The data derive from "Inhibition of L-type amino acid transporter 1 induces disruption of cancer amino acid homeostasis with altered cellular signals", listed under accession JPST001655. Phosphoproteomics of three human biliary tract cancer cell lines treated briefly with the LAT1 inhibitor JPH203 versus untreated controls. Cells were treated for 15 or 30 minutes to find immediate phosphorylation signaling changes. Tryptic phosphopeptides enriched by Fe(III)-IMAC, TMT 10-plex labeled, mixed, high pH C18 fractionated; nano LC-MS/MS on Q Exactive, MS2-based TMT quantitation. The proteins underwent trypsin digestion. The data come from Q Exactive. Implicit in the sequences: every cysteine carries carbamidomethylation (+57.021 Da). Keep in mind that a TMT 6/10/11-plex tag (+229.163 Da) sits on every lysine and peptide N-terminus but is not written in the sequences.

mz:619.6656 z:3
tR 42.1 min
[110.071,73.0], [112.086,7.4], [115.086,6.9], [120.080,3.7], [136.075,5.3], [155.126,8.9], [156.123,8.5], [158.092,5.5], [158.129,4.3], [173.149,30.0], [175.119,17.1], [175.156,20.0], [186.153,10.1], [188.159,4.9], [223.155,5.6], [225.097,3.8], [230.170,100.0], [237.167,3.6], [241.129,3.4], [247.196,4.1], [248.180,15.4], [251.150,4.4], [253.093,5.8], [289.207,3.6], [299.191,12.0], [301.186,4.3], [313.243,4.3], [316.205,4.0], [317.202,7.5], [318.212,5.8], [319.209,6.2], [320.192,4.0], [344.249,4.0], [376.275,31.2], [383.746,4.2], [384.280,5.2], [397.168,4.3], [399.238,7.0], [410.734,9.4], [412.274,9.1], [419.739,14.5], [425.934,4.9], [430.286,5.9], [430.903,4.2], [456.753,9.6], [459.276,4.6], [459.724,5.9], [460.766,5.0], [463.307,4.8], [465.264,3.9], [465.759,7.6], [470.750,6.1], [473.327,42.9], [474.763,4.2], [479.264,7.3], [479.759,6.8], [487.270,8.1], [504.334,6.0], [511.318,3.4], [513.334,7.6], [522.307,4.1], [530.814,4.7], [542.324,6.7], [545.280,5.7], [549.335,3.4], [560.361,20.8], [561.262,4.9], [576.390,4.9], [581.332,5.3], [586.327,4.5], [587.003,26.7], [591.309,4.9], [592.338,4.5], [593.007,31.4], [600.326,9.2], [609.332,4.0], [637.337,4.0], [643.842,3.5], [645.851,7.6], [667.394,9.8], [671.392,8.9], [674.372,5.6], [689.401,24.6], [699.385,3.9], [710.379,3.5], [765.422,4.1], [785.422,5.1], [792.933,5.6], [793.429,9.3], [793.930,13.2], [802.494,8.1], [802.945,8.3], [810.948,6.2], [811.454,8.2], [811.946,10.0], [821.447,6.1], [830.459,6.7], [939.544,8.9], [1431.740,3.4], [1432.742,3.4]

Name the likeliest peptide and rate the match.
S[Phospho]IHRDHIESPK
Conf.: high, 99%

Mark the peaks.
110.071: imm H, 112.086: imm R-NH3, 230.170: intact tag, 237.167: y2^2, 376.275: y1, 397.168: b1, 410.734: b5-H3PO4^2, 412.274: b2-H3PO4, 459.724: b5^2, 473.327: y2, 479.264: b6-H3PO4^2, 549.335: b3-H3PO4, 560.361: y3, 587.003: precursor-H3PO4^3, 600.326: b8-H3PO4^2, 643.842: b9-H3PO4^2, 671.392: y4-H2O, 674.372: y9^2, 689.401: y4, 939.544: y6

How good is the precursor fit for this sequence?
A theoretical m/z of 619.6643 puts the error at +2.1 ppm.

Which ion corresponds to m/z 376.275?
Peak m/z 376.275 -> y1: the last residue (K), charge 1+.

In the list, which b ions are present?
b1 and b5.

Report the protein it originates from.
Calmodulin-regulated spectrin-associated protein 2 (CAMSAP2, Q08AD1), residues 1268 to 1278.